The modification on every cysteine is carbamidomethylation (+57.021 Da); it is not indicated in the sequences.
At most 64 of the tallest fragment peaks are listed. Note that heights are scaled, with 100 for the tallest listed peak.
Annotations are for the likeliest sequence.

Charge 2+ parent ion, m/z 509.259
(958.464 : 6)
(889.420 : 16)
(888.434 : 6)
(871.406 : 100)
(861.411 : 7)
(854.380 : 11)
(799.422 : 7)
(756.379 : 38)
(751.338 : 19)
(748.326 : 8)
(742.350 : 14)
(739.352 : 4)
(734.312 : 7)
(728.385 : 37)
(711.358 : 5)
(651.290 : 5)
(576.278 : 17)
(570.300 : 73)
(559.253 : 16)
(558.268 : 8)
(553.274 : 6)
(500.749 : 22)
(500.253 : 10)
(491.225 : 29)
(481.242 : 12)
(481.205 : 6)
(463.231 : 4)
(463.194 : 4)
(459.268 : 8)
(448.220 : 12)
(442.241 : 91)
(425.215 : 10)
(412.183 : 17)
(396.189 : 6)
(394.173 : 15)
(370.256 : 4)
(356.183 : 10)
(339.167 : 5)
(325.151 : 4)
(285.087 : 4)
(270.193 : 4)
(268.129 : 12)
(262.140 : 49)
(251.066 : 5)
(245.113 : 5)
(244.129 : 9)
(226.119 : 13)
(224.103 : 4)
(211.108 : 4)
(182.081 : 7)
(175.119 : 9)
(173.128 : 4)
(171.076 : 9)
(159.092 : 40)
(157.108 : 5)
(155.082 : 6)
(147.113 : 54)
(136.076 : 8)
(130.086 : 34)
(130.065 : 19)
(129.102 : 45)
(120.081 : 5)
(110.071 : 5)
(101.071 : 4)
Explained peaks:
| m/z | ion |
|---|---|
| 147.11 | y1+ +K |
| 262.14 | y2+ +D |
| 448.22 | y3+ +W |
| 576.28 | y4+ +Q |
| 748.33 | y6+ +GD |
| 861.41 | y7+ +I |
| 270.19 | b2+ +RI |
| 442.24 | b4+ +GD |
| 570.30 | b5+ +Q |
| 756.38 | b6+ +W |
| 871.41 | b7+ +D |
| 129.10 | y1-H2O+ |
| 130.09 | y1-NH3+ |
| 244.13 | y2-H2O+ |
| 245.11 | y2-NH3+ |
| 558.27 | y4-H2O+ |
| 559.25 | y4-NH3+ |
| 425.22 | b4-NH3+ |
| 553.27 | b5-NH3+ |
| 739.35 | b6-NH3+ |
| 854.38 | b7-NH3+ |
| 728.39 | a6+ |
| 500.25 | precursor-H2O++ |
| 500.75 | precursor-NH3++ |
| 101.07 | Q immonium |
| 159.09 | W immonium |
Potential peptides:
1. RIGDQWDK (99%)
Mods: none
Molecular formula: C44H68N14O14
Intensity explained: 69%
Backbone bonds with an ion: 6 of 7
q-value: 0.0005
Protein: Fibronectin (FN1, P02751)
Taxon: Homo sapiens
Residues the ladder does not order: G3-D4

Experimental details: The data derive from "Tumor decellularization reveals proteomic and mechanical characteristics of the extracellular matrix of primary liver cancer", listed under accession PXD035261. Sampled organism(s): Homo sapiens. Peptides were generated by digestion with trypsin. Fragmentation was carried out by HCD, with Orbitrap Fusion Lumos as the instrument.